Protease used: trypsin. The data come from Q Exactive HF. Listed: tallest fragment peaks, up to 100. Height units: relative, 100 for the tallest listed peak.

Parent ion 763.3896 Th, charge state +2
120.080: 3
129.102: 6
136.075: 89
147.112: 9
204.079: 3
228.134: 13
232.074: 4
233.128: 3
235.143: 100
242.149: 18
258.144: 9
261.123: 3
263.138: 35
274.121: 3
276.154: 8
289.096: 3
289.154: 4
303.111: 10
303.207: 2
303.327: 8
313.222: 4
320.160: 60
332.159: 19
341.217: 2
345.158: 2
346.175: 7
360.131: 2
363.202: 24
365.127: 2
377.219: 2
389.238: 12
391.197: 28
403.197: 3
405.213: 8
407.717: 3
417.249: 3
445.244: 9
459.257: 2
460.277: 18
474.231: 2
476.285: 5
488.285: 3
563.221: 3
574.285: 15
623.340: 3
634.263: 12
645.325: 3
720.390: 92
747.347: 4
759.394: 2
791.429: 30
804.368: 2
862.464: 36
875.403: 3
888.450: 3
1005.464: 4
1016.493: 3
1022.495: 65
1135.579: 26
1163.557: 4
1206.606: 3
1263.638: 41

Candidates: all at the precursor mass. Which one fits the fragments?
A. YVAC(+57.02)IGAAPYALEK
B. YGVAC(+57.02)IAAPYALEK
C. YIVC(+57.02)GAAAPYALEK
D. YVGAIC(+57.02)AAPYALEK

Select D (YVGAIC(+57.02)AAPYALEK). Tally of matched b and y ions: 10 for A, 13 for B, 8 for C and 15 for D.

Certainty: 0.99
Ions assigned:
147.112  y1
276.154  y2
389.238  y3
460.277  y4
623.340  y5
720.390  y6
791.429  y7
862.464  y8
1022.495  y9
1135.579  y10
1206.606  y11
1263.638  y12
263.138  b2
320.160  b3
391.197  b4
129.102  y1-H2O
258.144  y2-H2O
1005.464  y9-NH3
235.143  a2
363.202  a4
204.079  C(+57.02)A-CO internal
228.134  VGA internal
232.074  C(+57.02)A internal
233.128  PY-CO internal
242.149  GAI internal
261.123  PY internal
274.121  IC(+57.02) internal
303.111  C(+57.02)AA internal
332.159  APY internal
341.217  VGAI internal
345.158  AIC(+57.02) internal
403.197  AAPY internal
445.244  PYAL internal
574.285  PYALE internal
136.075  imm. Y